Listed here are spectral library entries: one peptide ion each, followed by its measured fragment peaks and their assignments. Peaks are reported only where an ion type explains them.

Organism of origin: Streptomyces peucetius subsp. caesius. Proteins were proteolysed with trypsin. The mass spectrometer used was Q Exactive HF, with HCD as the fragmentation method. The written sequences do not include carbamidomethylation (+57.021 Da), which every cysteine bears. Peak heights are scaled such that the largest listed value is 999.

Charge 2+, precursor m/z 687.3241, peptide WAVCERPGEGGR
112.087 194 Imm-R-NH3
158.093 245 y1-NH3
159.092 788 Imm-W
175.119 999 y1
230.130 438 a2
258.124 726 b2
289.162 718 y3
290.079 132 internal CE
364.695 228 y7++
550.252 125 y10-NH3++
572.277 901 y6
594.284 159 y11++
678.322 342 p-H2O++
678.814 487 p-NH3++
711.354 192 y7-NH3
728.382 145 y7
802.365 283 b6
1000.432 538 y9-NH3
1085.480 313 b9
1099.493 262 y10-NH3
1170.536 292 y11-NH3
1199.531 155 b11
Match confidence: 99%